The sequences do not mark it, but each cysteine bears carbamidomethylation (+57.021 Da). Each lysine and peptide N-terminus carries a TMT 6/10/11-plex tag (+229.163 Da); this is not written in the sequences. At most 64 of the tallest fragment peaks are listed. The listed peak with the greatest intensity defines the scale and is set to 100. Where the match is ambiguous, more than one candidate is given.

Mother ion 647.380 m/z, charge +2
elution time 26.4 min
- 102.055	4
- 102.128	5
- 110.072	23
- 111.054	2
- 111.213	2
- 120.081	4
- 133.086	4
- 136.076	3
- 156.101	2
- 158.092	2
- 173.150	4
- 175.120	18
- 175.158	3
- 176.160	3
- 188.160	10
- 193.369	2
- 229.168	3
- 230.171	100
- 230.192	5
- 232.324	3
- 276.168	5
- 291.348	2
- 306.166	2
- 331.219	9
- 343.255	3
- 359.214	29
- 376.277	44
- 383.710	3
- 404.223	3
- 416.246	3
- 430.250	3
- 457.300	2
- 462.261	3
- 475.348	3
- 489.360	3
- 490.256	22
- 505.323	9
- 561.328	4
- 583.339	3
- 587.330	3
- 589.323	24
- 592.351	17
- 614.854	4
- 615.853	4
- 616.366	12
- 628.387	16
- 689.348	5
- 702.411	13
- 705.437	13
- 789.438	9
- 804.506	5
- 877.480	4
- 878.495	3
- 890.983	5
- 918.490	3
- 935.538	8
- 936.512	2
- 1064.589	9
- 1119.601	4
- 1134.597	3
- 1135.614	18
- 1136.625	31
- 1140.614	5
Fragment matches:
- y1 +K, 376.277
- y2 +E, 505.323
- y3 +S, 592.351
- y4 +L, 705.437
- y5 +V, 804.506
- y6 +M, 935.538
- b1 +E, 359.214
- b2 +M, 490.256
- b3 +V, 589.323
- b4 +L, 702.411
- b5 +S, 789.438
- b6 +E, 918.490
- a1, 331.219
- a2, 462.261
- a3, 561.328
- imm E, 102.055
- tag ion, 230.171
Putative peptide: EMVLSEK
Estimated probability: 0.99
Modifications: only the fixed ones
Formula: C51[13C]8H102N10[15N]2O17S
Share of listed intensity explained: 55%
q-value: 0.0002
Observed mass: 1292.745 Da
Order not shown by the fragments: none

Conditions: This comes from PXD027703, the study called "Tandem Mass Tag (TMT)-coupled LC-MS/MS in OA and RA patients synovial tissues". The sample material stems from Homo sapiens. Experimental condition: run type: fraction series; material: synovial tissue; mixed groups: rheumatoid arthritis pools and osteoarthritis pools; extract: high pH reversed-phase peptide fraction. enzyme=trypsin. Run on Q Exactive, fragmented with HCD.